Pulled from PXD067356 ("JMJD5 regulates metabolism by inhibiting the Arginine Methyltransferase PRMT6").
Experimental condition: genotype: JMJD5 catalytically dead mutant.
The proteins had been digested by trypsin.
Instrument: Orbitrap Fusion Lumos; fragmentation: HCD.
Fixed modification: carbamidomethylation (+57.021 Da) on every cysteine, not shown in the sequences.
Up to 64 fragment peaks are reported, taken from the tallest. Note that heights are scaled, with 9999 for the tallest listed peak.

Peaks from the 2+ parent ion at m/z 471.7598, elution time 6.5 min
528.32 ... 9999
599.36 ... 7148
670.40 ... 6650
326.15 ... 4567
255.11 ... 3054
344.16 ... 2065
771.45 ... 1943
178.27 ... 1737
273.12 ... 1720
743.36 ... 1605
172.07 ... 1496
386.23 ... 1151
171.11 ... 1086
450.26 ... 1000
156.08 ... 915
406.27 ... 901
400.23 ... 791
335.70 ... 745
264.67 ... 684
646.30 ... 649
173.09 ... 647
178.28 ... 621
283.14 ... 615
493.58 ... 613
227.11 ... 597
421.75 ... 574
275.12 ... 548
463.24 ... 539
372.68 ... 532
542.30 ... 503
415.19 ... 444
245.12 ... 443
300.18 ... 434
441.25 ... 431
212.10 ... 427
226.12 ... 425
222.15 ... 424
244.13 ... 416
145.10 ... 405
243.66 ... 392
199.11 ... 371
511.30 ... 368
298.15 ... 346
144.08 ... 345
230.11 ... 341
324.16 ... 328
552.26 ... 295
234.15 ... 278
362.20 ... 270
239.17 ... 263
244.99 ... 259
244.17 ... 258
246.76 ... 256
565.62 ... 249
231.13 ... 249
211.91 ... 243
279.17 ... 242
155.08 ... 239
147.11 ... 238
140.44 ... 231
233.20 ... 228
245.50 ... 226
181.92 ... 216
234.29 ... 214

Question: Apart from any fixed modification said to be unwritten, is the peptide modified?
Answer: Affirmative: carbamylation on the N-terminus.

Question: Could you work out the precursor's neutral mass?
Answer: From (m/z − 1.00728) × 2 we get 941.505 Da.

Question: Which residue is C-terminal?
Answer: That is lysine (K).

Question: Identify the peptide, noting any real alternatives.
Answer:
1) [Carbamyl]-GATAAPQRK (prob. 90%)

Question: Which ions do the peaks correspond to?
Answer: 144.08 [a2], 145.10 [internal AT-CO], 147.11 [y1], 155.08 [internal AT-H2O], 172.07 [b2], 173.09 [internal AT], 226.12 [internal PQ], 244.13 [internal ATA], 245.12 [a3], 255.11 [b3-H2O], 264.67 [y4²⁺], 273.12 [b3], 300.18 [y5²⁺], 326.15 [b4-H2O], 335.70 [y6²⁺], 344.16 [b4], 386.23 [y7²⁺], 415.19 [b5], 421.75 [y8²⁺], 463.24 [prec-NH3²⁺], 511.30 [y4-NH3], 528.32 [y4], 599.36 [y5], 670.40 [y6], 771.45 [y7]

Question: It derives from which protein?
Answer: WW domain-binding protein 11 (WBP11, Q9Y2W2, Homo sapiens), residues 591 to 599.